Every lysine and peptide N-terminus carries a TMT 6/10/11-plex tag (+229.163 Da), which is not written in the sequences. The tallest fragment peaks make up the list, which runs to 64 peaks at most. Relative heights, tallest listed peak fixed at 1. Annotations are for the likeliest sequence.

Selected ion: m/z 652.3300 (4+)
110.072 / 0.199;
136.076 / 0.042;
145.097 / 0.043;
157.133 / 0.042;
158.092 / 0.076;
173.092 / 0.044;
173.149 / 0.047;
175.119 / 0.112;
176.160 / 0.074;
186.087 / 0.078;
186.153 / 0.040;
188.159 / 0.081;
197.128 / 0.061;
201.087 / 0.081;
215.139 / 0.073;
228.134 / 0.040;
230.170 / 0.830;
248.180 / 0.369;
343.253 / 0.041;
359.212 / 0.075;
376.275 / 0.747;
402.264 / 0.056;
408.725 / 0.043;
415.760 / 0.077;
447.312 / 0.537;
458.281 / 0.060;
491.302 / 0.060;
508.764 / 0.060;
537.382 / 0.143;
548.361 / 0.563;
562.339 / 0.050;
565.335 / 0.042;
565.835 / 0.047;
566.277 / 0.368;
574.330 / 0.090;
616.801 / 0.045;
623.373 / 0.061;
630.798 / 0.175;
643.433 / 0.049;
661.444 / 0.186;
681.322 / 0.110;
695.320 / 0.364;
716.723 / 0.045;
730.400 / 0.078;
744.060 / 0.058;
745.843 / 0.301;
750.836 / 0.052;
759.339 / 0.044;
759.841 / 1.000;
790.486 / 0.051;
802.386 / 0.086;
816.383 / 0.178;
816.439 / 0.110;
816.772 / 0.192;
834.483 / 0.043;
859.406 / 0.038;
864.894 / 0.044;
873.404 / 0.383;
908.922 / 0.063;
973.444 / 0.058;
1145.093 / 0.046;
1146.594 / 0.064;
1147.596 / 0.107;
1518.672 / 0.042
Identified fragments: 376.275 y1 +K, 447.312 y2 +A, 548.361 y3 +T, 661.444 y4 +L, 790.486 y5 +E, 359.212 b1 +E, 816.439 b5, 408.725 b5^2+, 508.764 b7^2+ +AE, 566.277 b8^2+ +D, 630.798 b9^2+ +E, 695.320 b10^2+ +E, 1518.672 b11 +E, 759.841 b11^2+, 816.383 b12^2+ +I, 873.404 b13^2+ +N, 908.922 b14^2+ +A, 973.444 b15^2+ +E, 643.433 y4-H2O, 750.836 b11-H2O^2+, 864.894 b13-NH3^2+, 145.097 int(AT-CO), 158.092 int(NA-CO), 173.092 int(AT), 186.087 int(NA), 197.128 int(LT-H2O), 201.087 int(AE), 215.139 int(LT), 228.134 int(IN), 230.170 cleaved tag
Best match: EATERAEDEEEINAELTAK (confident)
PTMs: only the fixed ones; Elemental formula: C103[13C]8H182N26[15N]2O43; Mass error: -8.3 ppm; Intensity explained: 68%; Backbone bonds with an ion: 14 of 18; Protein: Myosin-1 (MYH1, Q8MJV0); Position in protein: 924-942; Species: Equus caballus; Precursor neutral mass: 2605.291 Da

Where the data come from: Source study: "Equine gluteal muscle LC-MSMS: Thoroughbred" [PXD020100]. Sample organism: Equus caballus. Experimental condition: strain: Thoroughbred; material: gluteus medius muscle; mixed groups: 5 RER-susceptible and 5 control horses in one TMT11 multiplex. Protein cleavage by trypsin. Tandem mass spectra were obtained on Q Exactive HF.